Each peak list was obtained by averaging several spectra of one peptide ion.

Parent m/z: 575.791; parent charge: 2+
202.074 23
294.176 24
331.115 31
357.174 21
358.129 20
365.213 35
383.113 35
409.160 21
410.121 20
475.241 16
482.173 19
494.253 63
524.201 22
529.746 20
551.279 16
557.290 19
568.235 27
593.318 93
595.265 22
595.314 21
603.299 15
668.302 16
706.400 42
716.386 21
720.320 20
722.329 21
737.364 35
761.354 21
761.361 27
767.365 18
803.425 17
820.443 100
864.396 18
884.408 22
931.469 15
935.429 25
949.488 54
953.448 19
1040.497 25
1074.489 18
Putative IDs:
* SNENLVEAFK | almost certain, 99%
Modifications: none
Chemical formula: C50H79N13O18
Stretches of unproven order: S1-N2, F9-K10
Ions assigned: y(7) 820.443; y(5) 593.318; y(4) 494.253; y(8) 949.488; y(6) 706.400; y(3) 365.213; b(3) 331.115; y(2) 294.176; ENL internal 357.174; NEN internal 358.129; y(7)-NH3 803.425; y(8)++ 475.241; y(8)-H2O 931.469

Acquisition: Sample species: Zea mays. Note that fragmentation was by CID.